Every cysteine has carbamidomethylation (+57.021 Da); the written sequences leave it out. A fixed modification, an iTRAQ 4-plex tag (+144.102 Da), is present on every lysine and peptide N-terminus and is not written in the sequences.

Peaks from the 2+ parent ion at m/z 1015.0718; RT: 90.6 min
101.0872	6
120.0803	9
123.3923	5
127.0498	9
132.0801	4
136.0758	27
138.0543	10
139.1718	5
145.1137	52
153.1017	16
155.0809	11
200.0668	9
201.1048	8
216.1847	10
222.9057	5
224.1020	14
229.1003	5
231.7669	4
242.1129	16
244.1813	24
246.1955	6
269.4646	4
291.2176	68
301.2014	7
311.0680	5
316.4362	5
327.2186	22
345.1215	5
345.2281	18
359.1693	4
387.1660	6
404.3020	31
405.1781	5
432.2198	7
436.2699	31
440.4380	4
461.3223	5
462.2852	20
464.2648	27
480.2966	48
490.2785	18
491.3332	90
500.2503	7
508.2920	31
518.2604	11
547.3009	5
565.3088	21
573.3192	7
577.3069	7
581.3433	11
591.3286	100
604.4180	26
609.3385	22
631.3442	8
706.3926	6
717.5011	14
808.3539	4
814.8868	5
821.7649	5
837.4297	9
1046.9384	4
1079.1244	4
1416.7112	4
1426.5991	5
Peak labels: y1 at 291.2176, y2 at 404.3020, y3 at 491.3332, y4 at 604.4180, y5 at 717.5011, b1 at 244.1813, b2 at 345.2281, b3 at 508.2920, b4 at 609.3385, b5 at 706.3926, b6 at 837.4297, b2-H2O at 327.2186, b3-H2O at 490.2785, b4-H2O at 591.3286, a1 at 216.1847, a3 at 480.2966, a4 at 581.3433, int. PG at 155.0809, int. PM-CO at 201.1048, int. PGS-H2O at 224.1020, int. PM at 229.1003, int. PGS at 242.1129, int. PGSY at 405.1781, int. PGSYL at 518.2604, int. PGSYLI at 631.3442, Imm-Y at 136.0758
First choice: VTYTPMAPGSYLISIK (prob. 0.99)
Chemical formula: C89[13C]6H153N19[15N]2O25S | Calculated mass: 2028.1209 Da | Matched intensity: 65% | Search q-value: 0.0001 | Protein match: Filamin-A (FLNA, P21333) | Location: 2485-2500 | Species: Homo sapiens

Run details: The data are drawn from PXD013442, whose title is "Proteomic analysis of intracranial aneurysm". Source organism: Homo sapiens. Recorded for this sample: material: brain vessel tissue; groups in itraq mix: control and three intracranial aneurysm subgroups (pooled). The digest was prepared with trypsin. Instrument used: LTQ Orbitrap. Fragmentation used: HCD.